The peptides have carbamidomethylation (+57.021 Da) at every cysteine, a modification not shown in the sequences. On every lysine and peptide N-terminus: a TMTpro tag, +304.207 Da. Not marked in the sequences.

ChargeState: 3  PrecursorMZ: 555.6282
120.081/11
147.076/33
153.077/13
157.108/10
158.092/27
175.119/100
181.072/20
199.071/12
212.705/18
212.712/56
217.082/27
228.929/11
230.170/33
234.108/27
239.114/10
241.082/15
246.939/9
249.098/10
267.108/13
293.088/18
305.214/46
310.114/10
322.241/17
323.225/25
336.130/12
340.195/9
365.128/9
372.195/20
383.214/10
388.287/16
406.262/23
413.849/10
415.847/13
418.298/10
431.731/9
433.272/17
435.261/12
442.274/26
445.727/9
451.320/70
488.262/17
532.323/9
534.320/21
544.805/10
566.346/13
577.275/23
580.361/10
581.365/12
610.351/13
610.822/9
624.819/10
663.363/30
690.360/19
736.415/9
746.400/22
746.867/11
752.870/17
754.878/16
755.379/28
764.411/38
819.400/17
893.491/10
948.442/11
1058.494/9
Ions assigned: 157.11 [y1-H2O] | 158.09 [y1-NH3] | 175.12 [y1] | 305.21 [whole tag] | 433.27 [b1] | 488.26 [b5^2+] | 544.81 [b6^2+] | 577.28 [y4] | 624.82 [b7^2+] | 690.36 [y5] | 819.40 [y6] | 948.44 [y7] | 1058.49 [y8-H2O]
ID: QRQEELCLER
Confidence: 0.99
Modified residues: only the fixed ones
Elemental formula: C62[13C]7H118N20[15N]2O23S
Theoretical neutral mass: 1663.8636 Da
Error: -0.5 ppm
Explained intensity: 26%
Protein match: Retinol-binding protein 4 (Rbp4, P04916)
Position in protein: 172-181
Protein's organism: Rattus norvegicus
Neutral mass: 1663.863 Da
Order not shown by the fragments: R2-Q3, L8-E9

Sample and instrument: This sample is of Rattus norvegicus origin. Conditions of this sample: material: whole brain. Proteolysis: trypsin. How were the spectra acquired? On Orbitrap Fusion, using HCD.